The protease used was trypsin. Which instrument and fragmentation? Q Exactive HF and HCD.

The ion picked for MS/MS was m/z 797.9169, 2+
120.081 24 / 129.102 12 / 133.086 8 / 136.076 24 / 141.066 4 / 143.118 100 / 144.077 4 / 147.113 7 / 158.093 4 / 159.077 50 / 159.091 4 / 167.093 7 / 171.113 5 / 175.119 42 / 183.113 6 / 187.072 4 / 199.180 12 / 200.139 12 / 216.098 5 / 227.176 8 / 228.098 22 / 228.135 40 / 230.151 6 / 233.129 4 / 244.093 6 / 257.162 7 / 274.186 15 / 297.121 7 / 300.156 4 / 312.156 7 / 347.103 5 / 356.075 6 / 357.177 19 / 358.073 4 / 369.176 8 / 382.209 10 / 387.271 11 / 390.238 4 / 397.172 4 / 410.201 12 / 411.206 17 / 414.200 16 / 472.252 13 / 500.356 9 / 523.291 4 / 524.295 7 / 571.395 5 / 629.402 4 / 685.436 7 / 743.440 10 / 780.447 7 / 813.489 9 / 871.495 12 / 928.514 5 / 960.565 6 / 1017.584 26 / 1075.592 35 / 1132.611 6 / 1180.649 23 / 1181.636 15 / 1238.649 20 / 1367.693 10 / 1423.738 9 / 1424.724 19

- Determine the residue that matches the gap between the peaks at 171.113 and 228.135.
  Measured gap 57.022 versus residue mass 57.021: a match to glycine (G).

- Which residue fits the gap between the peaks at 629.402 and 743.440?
  Spacing 114.038 -> asparagine (N), residue mass 114.043.

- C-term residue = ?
  Arginine [R].

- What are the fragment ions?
  immonium F at 120.081 | immonium Y at 136.076 | a1 at 143.118 | y1-NH3 at 158.093 | internal GE-CO at 159.077 | b1 at 171.113 | y1 at 175.119 | internal GE at 187.072 | internal LI-CO at 199.180 | a2 at 200.139 | internal NE-CO at 216.098 | internal LI at 227.176 | b2 at 228.135 | internal NE at 244.093 | y2-NH3 at 257.162 | y2 at 274.186 | b3 at 357.177 | y3 at 387.271 | y4 at 500.356 | y5 at 629.402 | y6 at 743.440 | y7 at 871.495 | y9 at 1075.592 | y10 at 1238.649 | y11 at 1367.693 | y12 at 1424.724

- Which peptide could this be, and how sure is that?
  [+57.0215]-LGEYGFQNELIVR, probability 0.85

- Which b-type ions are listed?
  b1, b2 and b3.